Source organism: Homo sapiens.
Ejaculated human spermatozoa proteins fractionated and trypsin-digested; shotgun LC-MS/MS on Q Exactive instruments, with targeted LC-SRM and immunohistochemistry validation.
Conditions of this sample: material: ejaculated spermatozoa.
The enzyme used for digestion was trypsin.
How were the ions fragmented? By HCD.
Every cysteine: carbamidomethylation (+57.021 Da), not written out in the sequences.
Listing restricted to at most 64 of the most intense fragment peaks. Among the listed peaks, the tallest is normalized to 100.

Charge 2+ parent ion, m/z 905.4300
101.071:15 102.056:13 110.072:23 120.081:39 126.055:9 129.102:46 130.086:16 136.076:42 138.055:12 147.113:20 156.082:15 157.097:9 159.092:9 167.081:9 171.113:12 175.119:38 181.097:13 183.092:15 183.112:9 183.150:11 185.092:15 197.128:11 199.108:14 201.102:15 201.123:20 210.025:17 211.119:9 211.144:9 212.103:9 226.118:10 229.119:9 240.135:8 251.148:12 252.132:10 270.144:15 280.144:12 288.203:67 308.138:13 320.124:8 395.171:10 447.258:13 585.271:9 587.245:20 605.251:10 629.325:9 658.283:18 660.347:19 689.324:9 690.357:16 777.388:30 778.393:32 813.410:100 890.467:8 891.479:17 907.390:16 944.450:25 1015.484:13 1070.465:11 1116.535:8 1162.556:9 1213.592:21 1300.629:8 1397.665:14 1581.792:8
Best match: [Acetyl]-WPSPSPTAMPSPEDLR [99%]
PTMs: acetylation on the N-terminus | Theoretical neutral mass: 1808.8403 Da | Share of listed intensity explained: 36% | Protein: Protein MENT (MENT, Q9BUN1) | Species: Homo sapiens | Measured neutral mass: 1808.845 Da
Assignments:
imm E 102.056
imm W 159.092
y1 175.119
a1 201.102
int. PTA-H2O 252.132
int. PTA 270.144
y2 288.203
b2-H2O 308.138
b3-H2O 395.171
int. PSPTAM 585.271
y5 629.325
y7 813.410
y8 944.450
y9 1015.484
y10 1116.535
y11 1213.592
y12 1300.629
y13 1397.665